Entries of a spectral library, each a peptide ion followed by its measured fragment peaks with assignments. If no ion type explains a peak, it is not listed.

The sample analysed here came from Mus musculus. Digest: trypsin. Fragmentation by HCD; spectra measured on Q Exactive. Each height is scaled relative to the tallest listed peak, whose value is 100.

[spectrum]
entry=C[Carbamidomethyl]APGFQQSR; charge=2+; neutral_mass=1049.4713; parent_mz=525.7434
133.042 8.1 a1
155.081 7.5 int(PG)
175.119 3.0 y1
204.080 58.2 a2
232.075 13.8 b2
262.150 2.6 y2
390.210 6.0 y3
410.209 63.5 y7^2
518.268 8.4 y4
665.338 7.9 y5
722.358 35.8 y6
802.386 5.8 y7-NH3
819.411 100.0 y7
Confidence: 0.99

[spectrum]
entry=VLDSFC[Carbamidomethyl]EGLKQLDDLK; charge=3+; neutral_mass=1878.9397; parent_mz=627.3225
147.113 36.7 y1
185.165 100.0 a2
213.160 32.1 b2
260.197 51.2 y2
375.221 17.4 y3
733.379 34.6 y12^2
776.889 24.6 y13^2
777.389 30.8 y13^2 M+1
834.399 78.1 y14^2
834.905 90.7 y14^2 M+1
890.953 24.7 y15^2
1029.593 32.5 y9
Confidence: 0.99

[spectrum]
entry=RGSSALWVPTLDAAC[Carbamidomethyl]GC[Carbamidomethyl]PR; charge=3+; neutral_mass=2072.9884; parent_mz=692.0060
159.091 39.1 imm W
215.138 13.2 int(TL)
427.219 17.9 int(PTLD)
489.229 12.1 y4
572.316 64.6 b6
609.273 26.0 y11^2
649.255 31.0 y5
720.292 29.4 y6
730.403 13.2 a7
758.393 81.0 b7
791.332 32.9 y7
829.471 38.8 a8
857.464 100.0 b8
906.355 31.7 y8
1019.438 26.5 y9
1217.548 81.2 y11
Confidence: 0.99